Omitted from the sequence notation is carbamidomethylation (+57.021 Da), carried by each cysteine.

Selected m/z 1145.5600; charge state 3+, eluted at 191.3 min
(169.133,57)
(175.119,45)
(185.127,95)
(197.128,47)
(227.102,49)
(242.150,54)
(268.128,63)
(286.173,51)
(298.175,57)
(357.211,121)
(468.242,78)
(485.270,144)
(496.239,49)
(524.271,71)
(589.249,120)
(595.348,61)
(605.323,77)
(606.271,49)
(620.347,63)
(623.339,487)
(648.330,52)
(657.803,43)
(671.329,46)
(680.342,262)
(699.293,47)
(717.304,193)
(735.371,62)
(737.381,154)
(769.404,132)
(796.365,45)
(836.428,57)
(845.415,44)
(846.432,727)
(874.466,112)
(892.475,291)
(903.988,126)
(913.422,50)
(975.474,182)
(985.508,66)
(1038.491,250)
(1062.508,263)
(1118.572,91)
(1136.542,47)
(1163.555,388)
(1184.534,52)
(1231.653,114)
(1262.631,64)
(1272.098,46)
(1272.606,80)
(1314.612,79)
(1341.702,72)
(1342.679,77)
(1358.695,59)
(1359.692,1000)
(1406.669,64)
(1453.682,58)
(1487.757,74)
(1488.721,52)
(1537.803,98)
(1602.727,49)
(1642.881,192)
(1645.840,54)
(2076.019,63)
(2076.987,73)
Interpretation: TPEPVVPTAPELQPSTSTDQPVTSEPTSQ(deam)VTRG (confidence 0.90)
Theoretical neutral mass: 3433.6737 Da
Mass error: -4.5 ppm
Explained intensity: 57%
Bonds covered: 13 of 32
Protein: Mediator of DNA damage checkpoint protein 1 (MDC1, Q14676)
Position in protein: 1157-1189
Protein's organism: Homo sapiens
Observed mass: 3433.658 Da
Fragment matches: 169.133 (internal PV-CO), 197.128 (internal PV), 227.102 (internal PE), 242.150 (internal LQ), 298.175 (internal VPT), 468.242 (internal PELQ), 496.239 (internal PTAPE), 524.271 (b5), 589.249 (internal PSTSTD), 595.348 (a6), 605.323 (b6-H2O), 623.339 (b6), 648.330 (y6), 671.329 (y13-H2O(2+)), 680.342 (y13(2+)), 735.371 (y14-H2O(2+)), 846.432 (y8), 874.466 (b9-H2O), 892.475 (b9), 975.474 (y9), 1038.491 (y20(2+)), 1062.508 (y10), 1118.572 (b11), 1163.555 (y11), 1231.653 (b12), 1262.631 (y12), 1272.098 (y24(2+)), 1272.606 (y24(2+)+i), 1341.702 (b13-H2O), 1342.679 (b13-NH3), 1406.669 (y27(2+)), 2076.019 (b20)

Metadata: Sampled organism(s): Homo sapiens. Ions fragmented via HCD.